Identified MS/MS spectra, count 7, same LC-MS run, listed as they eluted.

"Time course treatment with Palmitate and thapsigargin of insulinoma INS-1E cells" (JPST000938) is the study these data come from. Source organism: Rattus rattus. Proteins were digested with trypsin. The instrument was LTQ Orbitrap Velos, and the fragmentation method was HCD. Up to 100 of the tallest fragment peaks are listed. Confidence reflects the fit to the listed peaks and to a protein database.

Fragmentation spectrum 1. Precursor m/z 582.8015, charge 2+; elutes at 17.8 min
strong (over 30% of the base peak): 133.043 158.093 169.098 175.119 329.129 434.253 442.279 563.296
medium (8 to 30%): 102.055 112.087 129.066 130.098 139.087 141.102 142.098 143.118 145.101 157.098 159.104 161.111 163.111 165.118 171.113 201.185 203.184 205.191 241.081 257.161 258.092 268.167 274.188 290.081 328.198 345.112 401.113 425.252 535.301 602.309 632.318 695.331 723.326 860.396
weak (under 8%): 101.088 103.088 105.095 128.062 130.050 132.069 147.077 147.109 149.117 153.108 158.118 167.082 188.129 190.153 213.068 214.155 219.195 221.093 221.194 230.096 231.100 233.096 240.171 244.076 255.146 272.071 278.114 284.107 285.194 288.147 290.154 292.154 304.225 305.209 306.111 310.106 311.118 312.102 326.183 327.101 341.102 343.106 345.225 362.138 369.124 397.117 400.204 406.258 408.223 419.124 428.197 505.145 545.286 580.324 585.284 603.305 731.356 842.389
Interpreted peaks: 102.055 [E immonium] | 112.087 [R-NH3 immonium] | 133.043 [C(cam) immonium] | 158.093 [y1-NH3] | 175.119 [y1] | 257.161 [y2-NH3] | 268.167 [int(PAV)] | 274.188 [y2] | 305.209 [cleaved tag] | 328.198 [y3-NH3] | 329.129 [int(C[+57.0215]PA)] | 345.225 [y3] | 406.258 [a1] | 425.252 [y4-NH3] | 428.197 [int(C[+57.0215]PAV)] | 434.253 [b1] | 442.279 [y4] | 535.301 [a2] | 545.286 [b2-H2O] | 563.296 [b2] | 585.284 [y5-NH3] | 602.309 [y5] | 603.305 [y5 M+1] | 695.331 [a3] | 723.326 [b3] | 731.356 [y6]
Call: [+304.2054]-EEC[+57.0215]PAVR
Chance of being right: 0.99

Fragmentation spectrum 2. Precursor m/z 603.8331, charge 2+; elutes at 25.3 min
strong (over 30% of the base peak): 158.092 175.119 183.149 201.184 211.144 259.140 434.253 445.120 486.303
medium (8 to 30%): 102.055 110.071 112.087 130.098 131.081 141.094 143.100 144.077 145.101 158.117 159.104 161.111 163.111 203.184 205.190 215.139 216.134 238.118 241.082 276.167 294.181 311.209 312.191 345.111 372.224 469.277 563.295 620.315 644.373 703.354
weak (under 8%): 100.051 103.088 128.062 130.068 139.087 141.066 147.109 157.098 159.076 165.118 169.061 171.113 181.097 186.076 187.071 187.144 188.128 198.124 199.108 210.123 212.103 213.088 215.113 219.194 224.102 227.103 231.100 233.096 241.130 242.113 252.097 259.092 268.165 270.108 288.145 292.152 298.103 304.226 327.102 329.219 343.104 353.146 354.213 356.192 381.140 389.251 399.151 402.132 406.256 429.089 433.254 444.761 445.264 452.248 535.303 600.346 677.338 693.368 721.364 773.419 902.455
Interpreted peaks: 102.055 [E immonium] | 112.087 [R-NH3 immonium] | 158.092 [y1-NH3] | 175.119 [y1] | 259.140 [y2-NH3] | 276.167 [y2] | 294.181 [y5^2] | 312.191 [int(TPL)] | 372.224 [y3-NH3] | 389.251 [y3] | 406.256 [a1] | 434.253 [b1] | 469.277 [y4-NH3] | 486.303 [y4] | 535.303 [a2] | 563.295 [b2] | 620.315 [b3] | 644.373 [y6] | 693.368 [a4] | 703.354 [b4-H2O] | 721.364 [b4] | 773.419 [y7]
Call: [+304.2054]-EEGTPLTR
Chance of being right: 0.99

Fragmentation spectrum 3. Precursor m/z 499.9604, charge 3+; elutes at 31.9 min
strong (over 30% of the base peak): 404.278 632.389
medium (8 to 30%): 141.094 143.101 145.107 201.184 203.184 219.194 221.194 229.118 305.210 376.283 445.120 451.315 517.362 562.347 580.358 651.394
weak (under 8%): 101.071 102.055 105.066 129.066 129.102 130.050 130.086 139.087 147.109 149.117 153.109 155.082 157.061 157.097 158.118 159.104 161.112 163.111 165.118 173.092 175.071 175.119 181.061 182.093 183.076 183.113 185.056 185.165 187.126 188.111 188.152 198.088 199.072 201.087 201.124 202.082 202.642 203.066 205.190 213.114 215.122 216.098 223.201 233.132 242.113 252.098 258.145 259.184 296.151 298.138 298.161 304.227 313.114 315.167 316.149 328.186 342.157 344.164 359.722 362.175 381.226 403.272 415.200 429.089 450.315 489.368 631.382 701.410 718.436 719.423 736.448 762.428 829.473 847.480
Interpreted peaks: 101.071 [Q immonium] | 102.055 [E immonium] | 173.092 [int(AE-CO)] | 175.071 [int(DS-CO)] | 183.076 [int(AE-H2O)] | 185.056 [int(DS-H2O)] | 198.088 [int(SQ-H2O)] | 201.087 [int(AE)] | 201.124 [int(ID-CO)] | 203.066 [int(DS)] | 216.098 [int(SQ)] | 229.118 [int(ID)] | 298.138 [int(IDS-H2O)] | 305.210 [cleaved tag] | 316.149 [int(IDS)] | 376.283 [a1] | 381.226 [y4-H2O^2] | 404.278 [b1] | 451.315 [y1] | 489.368 [a2] | 517.362 [b2] | 562.347 [y2-H2O] | 580.358 [y2] | 632.389 [b3] | 651.394 [y3] | 701.410 [b4-H2O] | 719.423 [b4] | 762.428 [y4-NH3] | 829.473 [b5-H2O] | 847.480 [b5]
Call: [+304.2054]-VIDSQAEK[+304.2054]
Chance of being right: 0.99

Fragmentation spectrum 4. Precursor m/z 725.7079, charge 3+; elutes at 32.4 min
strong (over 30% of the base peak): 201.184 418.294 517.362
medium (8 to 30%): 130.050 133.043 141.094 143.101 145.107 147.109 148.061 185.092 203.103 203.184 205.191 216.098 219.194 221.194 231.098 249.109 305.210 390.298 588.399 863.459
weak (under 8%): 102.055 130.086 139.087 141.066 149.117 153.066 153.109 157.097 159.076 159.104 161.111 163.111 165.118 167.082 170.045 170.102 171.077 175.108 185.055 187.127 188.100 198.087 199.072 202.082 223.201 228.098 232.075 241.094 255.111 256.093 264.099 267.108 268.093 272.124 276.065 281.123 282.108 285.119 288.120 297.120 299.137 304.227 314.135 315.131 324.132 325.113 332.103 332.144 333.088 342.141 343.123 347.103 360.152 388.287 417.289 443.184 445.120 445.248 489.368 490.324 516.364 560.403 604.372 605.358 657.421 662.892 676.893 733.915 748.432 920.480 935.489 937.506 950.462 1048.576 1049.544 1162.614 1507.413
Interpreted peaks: 102.055 [E immonium] | 130.050 [y1-H2O] | 133.043 [C(cam) immonium] | 141.066 [int(TG-H2O)] | 148.061 [y1] | 159.076 [int(TG)] | 175.108 [int(TT-CO)] | 185.092 [int(TT-H2O)] | 188.100 [int(NT-CO)] | 198.087 [int(NT-H2O)] | 202.082 [int(SN)] | 203.103 [int(TT)] | 216.098 [int(NT)] | 231.098 [y2-H2O] | 232.075 [int(AC[+57.0215])] | 249.109 [y2] | 276.065 [int(C[+57.0215]D)] | 305.210 [cleaved tag] | 332.144 [y3-H2O] | 333.088 [int(C[+57.0215]DG)] | 347.103 [int(AC[+57.0215]D)] | 360.152 [int(NTGS)] | 390.298 [a1] | 418.294 [b1] | 489.368 [a2] | 490.324 [int(GK[+304.2054])] | 517.362 [b2] | 560.403 [a3] | 588.399 [b3] | 604.372 [int(GK[+304.2054]N)] | 605.358 [int(DGK[+304.2054])] | 676.893 [b7^2] | 733.915 [b8^2] | 748.432 [b4] | 863.459 [b5] | 920.480 [b6]
Call: [+304.2054]-IVAC[+57.0215]DGK[+304.2054]NTGSNTTE
Chance of being right: 0.99

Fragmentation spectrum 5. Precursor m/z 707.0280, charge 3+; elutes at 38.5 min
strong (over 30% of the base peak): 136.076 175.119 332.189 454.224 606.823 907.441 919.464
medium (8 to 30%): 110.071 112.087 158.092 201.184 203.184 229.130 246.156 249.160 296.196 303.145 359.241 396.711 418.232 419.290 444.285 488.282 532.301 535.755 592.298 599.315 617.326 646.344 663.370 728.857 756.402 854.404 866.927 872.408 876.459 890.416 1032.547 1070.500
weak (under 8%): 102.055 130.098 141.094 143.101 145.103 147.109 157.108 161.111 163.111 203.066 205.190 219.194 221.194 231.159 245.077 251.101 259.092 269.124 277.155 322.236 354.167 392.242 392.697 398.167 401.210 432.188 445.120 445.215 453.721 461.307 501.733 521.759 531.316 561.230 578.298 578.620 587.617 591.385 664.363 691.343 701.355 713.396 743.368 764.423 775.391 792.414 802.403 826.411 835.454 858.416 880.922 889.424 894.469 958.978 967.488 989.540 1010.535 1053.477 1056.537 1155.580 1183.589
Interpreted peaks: 102.055 [E immonium] | 112.087 [R-NH3 immonium] | 136.076 [Y immonium] | 157.108 [y1-H2O] | 158.092 [y1-NH3] | 175.119 [y1] | 203.066 [int(SD)] | 229.130 [y2-NH3] | 231.159 [b1^2] | 245.077 [int(DE)] | 246.156 [y2] | 249.160 [int(YL-CO)] | 259.092 [int(EE)] | 277.155 [int(YL)] | 332.189 [b3^2] | 359.241 [y3] | 396.711 [b4^2] | 445.215 [b5-H2O^2] | 454.224 [b5^2] | 461.307 [b1] | 488.282 [y4] | 531.316 [b2-NH3] | 535.755 [b6^2] | 592.298 [b7^2] | 599.315 [y5-H2O] | 606.823 [y9^2] | 617.326 [y5] | 646.344 [b3-NH3] | 663.370 [b3] | 664.363 [b3 M+1] | 701.355 [p-NH3^3] | 728.857 [y11^2] | 743.368 [b9-NH3^2] | 756.402 [y6-NH3] | 764.423 [a4] | 775.391 [b4-NH3] | 792.414 [b4] | 872.408 [b11-NH3^2] | 880.922 [b11^2] | 889.424 [b5-H2O] | 890.416 [b5-NH3] | 907.441 [b5] | 919.464 [y7-NH3] | 1032.547 [y8-NH3] | 1053.477 [b6-NH3] | 1070.500 [b6] | 1155.580 [a7] | 1183.589 [b7]
Call: [+304.2054]-RSDEDYLYREELAR
Chance of being right: 0.99

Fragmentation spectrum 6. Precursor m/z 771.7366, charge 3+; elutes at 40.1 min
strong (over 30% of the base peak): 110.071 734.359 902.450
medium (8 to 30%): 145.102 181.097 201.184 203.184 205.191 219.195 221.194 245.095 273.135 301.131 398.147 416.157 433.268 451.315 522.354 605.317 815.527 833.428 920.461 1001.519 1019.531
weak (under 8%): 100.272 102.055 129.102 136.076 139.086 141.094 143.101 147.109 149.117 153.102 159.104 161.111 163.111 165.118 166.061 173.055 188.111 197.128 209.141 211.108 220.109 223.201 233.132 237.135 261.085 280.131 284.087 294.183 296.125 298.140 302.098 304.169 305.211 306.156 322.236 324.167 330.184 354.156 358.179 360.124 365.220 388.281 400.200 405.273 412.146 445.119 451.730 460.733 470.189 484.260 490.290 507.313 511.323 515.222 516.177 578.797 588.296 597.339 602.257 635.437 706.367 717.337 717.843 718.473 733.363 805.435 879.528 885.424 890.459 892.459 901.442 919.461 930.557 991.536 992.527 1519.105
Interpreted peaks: 102.055 [E immonium] | 110.071 [H immonium] | 136.076 [Y immonium] | 173.055 [int(GD)] | 209.141 [int(VH-CO)] | 237.135 [int(VH)] | 245.095 [int(PM[+15.9949])] | 273.135 [int(HY-CO)] | 284.087 [int(GDE-H2O)] | 301.131 [int(HY)] | 302.098 [int(GDE)] | 305.211 [cleaved tag] | 306.156 [int(SVH-H2O)] | 324.167 [int(SVH)] | 358.179 [int(PM[+15.9949]I)] | 360.124 [int(DPM[+15.9949])] | 400.200 [int(VHY)] | 405.273 [a1] | 416.157 [int(HYD)] | 433.268 [b1] | 451.315 [y1] | 490.290 [b2] | 515.222 [int(VHYD)] | 522.354 [y2] | 578.797 [b8^2] | 588.296 [b3-NH3] | 605.317 [b3] | 635.437 [y3] | 706.367 [a4] | 717.337 [b4-NH3] | 717.843 [b10^2] | 718.473 [y4-CH4SO] | 734.359 [b4] | 805.435 [a5] | 815.527 [y5-CH4SO] | 833.428 [b5] | 879.528 [y5] | 892.459 [a6] | 902.450 [b6-H2O] | 920.461 [b6] | 930.557 [y6-CH4SO] | 991.536 [a7] | 992.527 [a7 M+1] | 1001.519 [b7-H2O] | 1019.531 [b7]
Call: [+304.2054]-QGDEVSVHYDPM[+15.9949]IAK[+304.2054]
Chance of being right: 0.99

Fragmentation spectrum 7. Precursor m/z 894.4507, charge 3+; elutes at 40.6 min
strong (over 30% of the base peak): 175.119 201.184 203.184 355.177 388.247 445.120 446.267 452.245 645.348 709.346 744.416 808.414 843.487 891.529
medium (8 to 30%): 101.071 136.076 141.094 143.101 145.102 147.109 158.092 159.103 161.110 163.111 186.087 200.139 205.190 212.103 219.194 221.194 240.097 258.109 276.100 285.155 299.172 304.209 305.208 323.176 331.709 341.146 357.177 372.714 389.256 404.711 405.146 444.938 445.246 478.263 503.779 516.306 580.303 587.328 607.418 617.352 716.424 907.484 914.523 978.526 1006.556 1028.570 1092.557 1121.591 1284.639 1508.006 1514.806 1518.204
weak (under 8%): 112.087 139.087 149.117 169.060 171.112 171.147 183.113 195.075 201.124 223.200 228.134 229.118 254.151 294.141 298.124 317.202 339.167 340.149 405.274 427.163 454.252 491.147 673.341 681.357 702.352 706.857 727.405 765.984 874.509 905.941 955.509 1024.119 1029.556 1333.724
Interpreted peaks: 101.071 [Q immonium] | 112.087 [R-NH3 immonium] | 136.076 [Y immonium] | 158.092 [y1-NH3] | 175.119 [y1] | 304.209 [y2^2] | 305.208 [cleaved tag] | 446.267 [y6-CH4SO^2] | 452.245 [b1] | 478.263 [y6^2] | 516.306 [b2-CH4SO] | 580.303 [b2] | 607.418 [y2] | 645.348 [b3-CH4SO] | 681.357 [a3] | 709.346 [b3] | 744.416 [b4-CH4SO] | 808.414 [b4] | 843.487 [b5-CH4SO] | 891.529 [y6-CH4SO] | 907.484 [b5] | 914.523 [b6-CH4SO] | 955.509 [y6] | 978.526 [b6] | 1006.556 [y7-CH4SO] | 1028.570 [b7-CH4SO] | 1029.556 [b7-CH4SO M+1] | 1092.557 [b7] | 1121.591 [y8-CH4SO] | 1284.639 [y9-CH4SO] | 1333.724 [b9]
Call: [+304.2054]-M[+15.9949]QEVVANLQYDDGSGM[+15.9949]K[+304.2054]R
Chance of being right: 0.99